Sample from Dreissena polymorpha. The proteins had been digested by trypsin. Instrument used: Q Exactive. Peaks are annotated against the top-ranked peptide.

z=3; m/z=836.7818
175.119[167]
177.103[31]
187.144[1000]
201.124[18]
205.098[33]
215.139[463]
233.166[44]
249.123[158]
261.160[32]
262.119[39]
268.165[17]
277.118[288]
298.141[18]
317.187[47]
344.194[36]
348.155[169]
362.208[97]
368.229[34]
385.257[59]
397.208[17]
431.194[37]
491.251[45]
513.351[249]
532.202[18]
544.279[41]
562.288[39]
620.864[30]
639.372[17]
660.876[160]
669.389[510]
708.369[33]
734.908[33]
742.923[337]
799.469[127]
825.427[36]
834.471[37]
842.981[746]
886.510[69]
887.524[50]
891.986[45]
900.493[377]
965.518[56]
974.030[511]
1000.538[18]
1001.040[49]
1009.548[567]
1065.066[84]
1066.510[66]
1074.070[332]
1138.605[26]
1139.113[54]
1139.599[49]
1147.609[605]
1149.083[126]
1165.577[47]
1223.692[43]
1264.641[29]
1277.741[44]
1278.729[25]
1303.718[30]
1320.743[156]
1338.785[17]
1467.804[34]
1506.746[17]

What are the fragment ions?
mz,ion
175.12,y1
385.26,y3
513.35,y4
886.51,y7
620.86,y10 2+
669.39,y11 2+
742.92,y12 2+
799.47,y13 2+
842.98,y14 2+
900.49,y15 2+
974.03,y16 2+
1009.55,y17 2+
1074.07,y18 2+
1147.61,y19 2+
215.14,b2
362.21,b3
491.25,b4
562.29,b5
368.23,y3-NH3
1223.69,y10-NH3
1320.74,y11-NH3
660.88,y11-NH3 2+
1467.80,y12-NH3
834.47,y14-NH3 2+
891.99,y15-NH3 2+
965.52,y16-NH3 2+
1000.54,y17-H2O 2+
1001.04,y17-NH3 2+
1065.07,y18-H2O 2+
1138.61,y19-H2O 2+
344.19,b3-H2O
544.28,b5-H2O
187.14,a2
201.12,internal SI
233.17,internal LF-CO
249.12,internal FE-CO
261.16,internal LF
277.12,internal FE
348.16,internal FEA
1139.11,y19-H2O 2+ 13C

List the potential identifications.
- TLFEAFDSIFPPTRPFEKPLR - very strong
Likely interfering peptide: GFGFVVFENAESLEK [z=2] - b2 205.10, b3 262.12, y9 1066.51, y10 1165.58, y11 1264.64